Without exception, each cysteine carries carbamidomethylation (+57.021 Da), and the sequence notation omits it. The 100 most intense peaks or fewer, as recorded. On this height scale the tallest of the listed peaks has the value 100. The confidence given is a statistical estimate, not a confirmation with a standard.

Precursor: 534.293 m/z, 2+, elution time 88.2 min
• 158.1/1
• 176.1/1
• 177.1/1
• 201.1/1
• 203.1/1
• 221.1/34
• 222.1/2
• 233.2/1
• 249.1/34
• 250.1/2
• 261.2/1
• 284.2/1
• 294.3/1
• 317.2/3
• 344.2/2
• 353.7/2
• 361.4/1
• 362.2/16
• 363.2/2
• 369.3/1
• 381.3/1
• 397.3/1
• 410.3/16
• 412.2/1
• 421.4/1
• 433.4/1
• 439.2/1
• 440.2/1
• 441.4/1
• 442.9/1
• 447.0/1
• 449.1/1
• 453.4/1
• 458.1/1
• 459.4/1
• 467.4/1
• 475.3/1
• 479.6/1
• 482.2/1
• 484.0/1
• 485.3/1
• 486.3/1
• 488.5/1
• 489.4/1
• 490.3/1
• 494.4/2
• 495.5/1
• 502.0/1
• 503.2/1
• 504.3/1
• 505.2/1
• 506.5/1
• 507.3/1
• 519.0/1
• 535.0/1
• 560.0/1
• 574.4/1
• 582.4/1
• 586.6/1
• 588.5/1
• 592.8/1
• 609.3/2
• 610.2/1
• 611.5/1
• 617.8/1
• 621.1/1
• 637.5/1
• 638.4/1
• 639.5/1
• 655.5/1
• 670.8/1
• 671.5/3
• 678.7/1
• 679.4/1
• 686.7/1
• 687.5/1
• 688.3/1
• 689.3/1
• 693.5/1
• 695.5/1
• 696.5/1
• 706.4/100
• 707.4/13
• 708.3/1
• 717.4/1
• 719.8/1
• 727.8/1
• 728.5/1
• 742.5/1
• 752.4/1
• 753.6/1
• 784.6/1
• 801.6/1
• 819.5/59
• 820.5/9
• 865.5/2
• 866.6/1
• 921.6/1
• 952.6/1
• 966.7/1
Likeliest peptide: TFLPDLSFK (confidence 99%)
Modifications: none | Calculated monoisotopic mass: 1066.5699 Da | Intensity explained: 81% | Bond coverage: 2 of 8 | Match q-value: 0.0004 | Source protein: Ribonucleoside-diphosphate reductase (nrdE, Q601P3) | Protein positions: 400-408 | Organism: Mesomycoplasma hyopneumoniae | Measured neutral mass: 1066.571 Da | Cleavage: one end was not made by the enzyme | Order not fixed by the main ion series: T1-F2, P4-K9
Labelled peaks:
706.4  y6
819.5  y7 +L
410.3  y7^2+
249.1  b2 +TF
362.2  b3 +L
221.1  a2
707.4  y6 13C
820.5  y7 13C

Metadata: Organisms in this study: Mesomycoplasma hyopneumoniae 232 and Mycoplasma feriruminatoris. Sample conditions: strain: 232; material: cells; medium: Hayflick medium without glucose with 0.5% sodium pyruvate; time: 48 h growth. Digest: trypsin. The instrument was LTQ Orbitrap Velos, and the fragmentation method was CID. Fragment tolerance: 0.5 m/z.